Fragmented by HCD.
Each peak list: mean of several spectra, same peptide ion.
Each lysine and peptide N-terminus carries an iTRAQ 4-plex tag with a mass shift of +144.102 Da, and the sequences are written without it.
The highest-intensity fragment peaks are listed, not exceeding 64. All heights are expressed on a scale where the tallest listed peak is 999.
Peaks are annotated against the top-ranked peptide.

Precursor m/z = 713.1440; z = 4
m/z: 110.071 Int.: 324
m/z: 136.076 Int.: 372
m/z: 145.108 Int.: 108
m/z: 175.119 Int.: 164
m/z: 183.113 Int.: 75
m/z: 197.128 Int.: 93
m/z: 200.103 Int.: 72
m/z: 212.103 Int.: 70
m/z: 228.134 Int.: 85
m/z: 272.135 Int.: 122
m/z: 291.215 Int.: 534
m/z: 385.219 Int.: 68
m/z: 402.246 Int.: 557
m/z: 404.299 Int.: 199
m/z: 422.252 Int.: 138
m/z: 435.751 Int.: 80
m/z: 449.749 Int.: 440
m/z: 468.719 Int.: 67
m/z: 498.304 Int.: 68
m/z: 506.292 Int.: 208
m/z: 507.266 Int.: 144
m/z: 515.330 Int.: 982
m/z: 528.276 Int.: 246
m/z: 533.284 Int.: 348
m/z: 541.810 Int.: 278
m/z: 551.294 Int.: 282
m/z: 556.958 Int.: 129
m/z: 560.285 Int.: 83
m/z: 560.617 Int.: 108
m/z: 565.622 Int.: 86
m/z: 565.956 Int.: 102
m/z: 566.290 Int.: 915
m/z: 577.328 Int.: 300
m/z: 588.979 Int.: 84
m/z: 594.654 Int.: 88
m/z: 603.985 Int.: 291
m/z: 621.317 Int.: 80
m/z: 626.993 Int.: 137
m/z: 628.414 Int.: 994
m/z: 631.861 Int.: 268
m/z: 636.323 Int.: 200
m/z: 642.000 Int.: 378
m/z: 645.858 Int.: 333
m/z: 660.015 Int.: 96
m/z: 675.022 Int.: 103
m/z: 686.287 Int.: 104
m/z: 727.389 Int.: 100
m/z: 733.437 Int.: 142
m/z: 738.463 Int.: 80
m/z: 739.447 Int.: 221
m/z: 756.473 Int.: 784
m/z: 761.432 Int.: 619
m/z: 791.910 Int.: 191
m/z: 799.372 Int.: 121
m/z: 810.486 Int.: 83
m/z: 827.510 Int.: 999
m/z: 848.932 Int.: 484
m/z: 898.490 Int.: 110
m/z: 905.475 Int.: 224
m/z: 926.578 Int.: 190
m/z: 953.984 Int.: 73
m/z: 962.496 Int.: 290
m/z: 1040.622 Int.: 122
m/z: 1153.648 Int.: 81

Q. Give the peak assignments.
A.
110.071,Imm-H
136.076,Imm-Y
145.108,whole tag
175.119,y1
200.103,int. AQ
228.134,int. NL
272.135,y2-NH3
385.219,y3-NH3
402.246,y3
422.252,a3
449.749,b7++
498.304,y4-NH3
506.292,b8++
515.330,y4
528.276,b13+++
533.284,b4-H2O
541.810,b9++
551.294,b4
566.290,b14+++
577.328,b10++
603.985,b15+++
628.414,y5
642.000,b16+++
645.858,b11++
675.022,b17+++
727.389,b12++
733.437,a6
739.447,y6-NH3
756.473,y6
761.432,b6
791.910,b13++
810.486,y7-NH3
827.510,y7
848.932,b14++
898.490,b7
905.475,b15++
926.578,y8
953.984,b16-NH3++
962.496,b16++
1040.622,y9
1153.648,b10

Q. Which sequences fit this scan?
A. TGFTPLHIAAHYENLNVAQLLLNR - 99%

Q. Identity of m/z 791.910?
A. For m/z 791.910, the assignment is b13++: the first 13 residues (TGFTPLHIAAHYE), charge 2+.

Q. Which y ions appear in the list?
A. y1, y3, y4, y5, y6, y7, y8 and y9.

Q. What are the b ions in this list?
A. b4, b6, b7, b8, b9, b10, b11, b12, b13, b14, b15, b16 and b17.